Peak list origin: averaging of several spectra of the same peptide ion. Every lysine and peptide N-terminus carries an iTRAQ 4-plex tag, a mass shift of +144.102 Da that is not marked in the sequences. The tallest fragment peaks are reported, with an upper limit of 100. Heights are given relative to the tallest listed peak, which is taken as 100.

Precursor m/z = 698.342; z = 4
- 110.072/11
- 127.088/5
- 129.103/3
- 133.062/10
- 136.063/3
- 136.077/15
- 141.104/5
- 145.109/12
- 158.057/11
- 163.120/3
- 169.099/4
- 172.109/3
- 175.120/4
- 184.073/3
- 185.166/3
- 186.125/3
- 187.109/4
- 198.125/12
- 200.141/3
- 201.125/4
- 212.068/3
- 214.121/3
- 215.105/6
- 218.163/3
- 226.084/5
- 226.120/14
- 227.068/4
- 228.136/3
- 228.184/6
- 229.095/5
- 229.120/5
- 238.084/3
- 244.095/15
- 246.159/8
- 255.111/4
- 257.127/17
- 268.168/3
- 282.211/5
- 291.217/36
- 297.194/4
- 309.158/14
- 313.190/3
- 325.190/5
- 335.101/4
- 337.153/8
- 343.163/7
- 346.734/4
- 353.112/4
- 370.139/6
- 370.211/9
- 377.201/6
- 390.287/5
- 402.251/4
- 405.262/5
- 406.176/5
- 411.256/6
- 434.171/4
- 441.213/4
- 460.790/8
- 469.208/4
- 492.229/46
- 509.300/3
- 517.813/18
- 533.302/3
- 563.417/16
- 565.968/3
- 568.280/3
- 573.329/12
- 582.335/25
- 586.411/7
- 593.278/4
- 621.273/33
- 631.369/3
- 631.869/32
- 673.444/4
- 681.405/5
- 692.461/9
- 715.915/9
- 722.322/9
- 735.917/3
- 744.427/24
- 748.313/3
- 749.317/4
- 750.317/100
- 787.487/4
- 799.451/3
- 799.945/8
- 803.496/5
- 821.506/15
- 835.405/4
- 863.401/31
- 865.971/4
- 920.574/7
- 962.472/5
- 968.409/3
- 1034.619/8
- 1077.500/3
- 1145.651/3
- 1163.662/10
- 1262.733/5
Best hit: TMDEEIVDQGS[Phospho]VVENVEEKK
How sure: high
Calculated mass: 2789.3407 Da; Cleavages seen: 17 of 19; Order not fixed by the main ion series: Q9-S11
Peak identities: y1 at 291.22, y2 at 563.42, y2^2 at 282.21, y3 at 692.46, y3^2 at 346.73, y4 at 821.51, y4^2 at 411.26, y5 at 920.57, y5^2 at 460.79, y6 at 1034.62, y6^2 at 517.81, y7 at 1163.66, y7^2 at 582.34, y8 at 1262.73, y8^2 at 631.87, y9^2 at 681.41, b1 at 246.16, b2 at 377.20, b3 at 492.23, b4 at 621.27, b5 at 750.32, b6 at 863.40, b7 at 962.47, b8 at 1077.50, y4-18 at 803.50, y4-18^2 at 402.25, y6-17^2 at 509.30, y7-18 at 1145.65, y7-18^2 at 573.33, y10-98^2 at 715.92, y11-98^2 at 744.43, y13-98^2 at 865.97, a1 at 218.16, a4 at 593.28, a5 at 722.32, a6 at 835.41, int(NV-28) at 186.13, int(VD-28) at 187.11, int(VE-28) at 201.13, int(NV) at 214.12, int(VD) at 215.11, int(VE) at 229.12, int(DQ) at 244.10, int(VDQ) at 343.16, intact tag at 145.11

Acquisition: The sample analysed here came from Plasmodium falciparum. Peptides were fragmented with HCD.